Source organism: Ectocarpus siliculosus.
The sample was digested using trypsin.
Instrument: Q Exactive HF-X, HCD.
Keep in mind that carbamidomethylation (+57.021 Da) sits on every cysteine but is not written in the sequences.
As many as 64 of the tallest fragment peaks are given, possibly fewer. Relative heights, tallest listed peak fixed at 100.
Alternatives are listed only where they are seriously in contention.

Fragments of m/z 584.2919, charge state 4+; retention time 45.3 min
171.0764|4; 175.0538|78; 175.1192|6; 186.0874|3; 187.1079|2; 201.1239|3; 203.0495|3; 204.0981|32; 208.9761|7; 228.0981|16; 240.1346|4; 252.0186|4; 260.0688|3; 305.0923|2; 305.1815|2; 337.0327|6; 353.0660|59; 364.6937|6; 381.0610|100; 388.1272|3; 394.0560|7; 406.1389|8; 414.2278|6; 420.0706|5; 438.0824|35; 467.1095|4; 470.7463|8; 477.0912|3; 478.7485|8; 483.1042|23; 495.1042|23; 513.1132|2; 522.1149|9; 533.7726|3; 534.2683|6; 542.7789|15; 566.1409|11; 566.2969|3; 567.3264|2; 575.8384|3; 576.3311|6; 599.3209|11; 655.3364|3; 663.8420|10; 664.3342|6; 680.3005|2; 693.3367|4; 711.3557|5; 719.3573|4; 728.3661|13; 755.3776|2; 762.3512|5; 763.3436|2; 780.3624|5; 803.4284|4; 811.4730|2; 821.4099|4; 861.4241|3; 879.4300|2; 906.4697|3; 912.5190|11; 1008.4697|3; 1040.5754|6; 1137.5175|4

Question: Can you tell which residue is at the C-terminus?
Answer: R, arginine.

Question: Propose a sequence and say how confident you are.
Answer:
1. AAENHGISVEELQEVPEGNRR, probability 99%

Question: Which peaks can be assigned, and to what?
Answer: [(175.12, "y1"), (364.69, "y6 2+"), (414.23, "y7 2+"), (478.75, "y8 2+"), (533.77, "y9-H2O 2+"), (534.27, "y9-NH3 2+"), (542.78, "y9 2+"), (599.32, "y10 2+"), (663.84, "y11 2+"), (693.34, "b7"), (711.36, "y6-NH3"), (719.36, "y12-H2O 2+"), (762.35, "b8-H2O"), (763.34, "b8-NH3"), (780.36, "b8"), (821.41, "y14 2+"), (861.42, "b9-H2O"), (879.43, "b9"), (906.47, "y16 2+"), (1008.47, "b10"), (1137.52, "b11")]
Likely interfering peptide: KQTFLFVGTK, charge 2, m/z 584.84; its peaks: y3 305.18, y7 811.47, y8 912.52, y9 1040.58